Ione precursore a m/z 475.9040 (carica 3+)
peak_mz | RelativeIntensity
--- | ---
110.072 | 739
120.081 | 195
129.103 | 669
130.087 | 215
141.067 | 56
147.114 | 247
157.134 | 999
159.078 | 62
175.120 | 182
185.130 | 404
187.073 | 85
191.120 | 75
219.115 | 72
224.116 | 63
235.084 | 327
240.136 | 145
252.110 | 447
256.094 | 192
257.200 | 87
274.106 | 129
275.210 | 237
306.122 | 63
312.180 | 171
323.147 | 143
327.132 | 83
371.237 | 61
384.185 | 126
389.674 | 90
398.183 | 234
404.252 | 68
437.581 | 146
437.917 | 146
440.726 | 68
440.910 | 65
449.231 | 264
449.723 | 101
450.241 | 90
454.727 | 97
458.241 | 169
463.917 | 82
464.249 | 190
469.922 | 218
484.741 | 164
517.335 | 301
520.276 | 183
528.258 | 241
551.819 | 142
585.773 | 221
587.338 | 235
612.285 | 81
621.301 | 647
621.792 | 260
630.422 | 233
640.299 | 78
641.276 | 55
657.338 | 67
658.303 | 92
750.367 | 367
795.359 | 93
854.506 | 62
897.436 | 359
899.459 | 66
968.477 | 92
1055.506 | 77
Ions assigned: y1+ +R 175.12; y2+ +H 312.18; y4+ +AH 520.28; y6+ +ET 750.37; y7+ +F 897.44; y8+ +A 968.48; y8++ 484.74; y9+ +S 1055.51; y9++ 528.26; y10++ +D 585.77; b2+ +AL 185.13; y11-H2O++ 612.29; a2+ 157.13; int(ADS-H2O) 256.09; int(ADS) 274.11; imm. H 110.07; imm. F 120.08
Leading candidate: ALADSAFETAHHR
Est. probability: 99%
Modifications: none | Chemical formula: C61H92N20O20 | Share of listed intensity explained: 39% | Bond coverage: 9 of 12 | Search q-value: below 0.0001 | Species: Acididesulfobacillus acetoxydans
Probable second peptide in the scan: NHAFTSHILEKK, 3+, precursor 475.60. Ions: y1+ 147.11; b2+ 252.11; y2+ 275.21; b3+ 323.15; y3+ 404.25; y4+ 517.34; y5+ 630.42; b7+ 795.36

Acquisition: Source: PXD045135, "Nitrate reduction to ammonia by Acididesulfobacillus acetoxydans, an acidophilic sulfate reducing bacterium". This one is from Acididesulfobacillus acetoxydans. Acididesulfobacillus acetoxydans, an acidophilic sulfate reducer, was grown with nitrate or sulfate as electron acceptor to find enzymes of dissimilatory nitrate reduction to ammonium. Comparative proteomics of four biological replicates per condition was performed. Conditions of this sample: strain: DSM 29876; material: cells; medium: anoxic basal medium with glycerol and yeast extract; time: mid-exponential phase; treatment: nitrate as electron acceptor (20 mM nitrate). Digestion was done with trypsin. How were the spectra acquired? On Orbitrap Exploris 480, using HCD.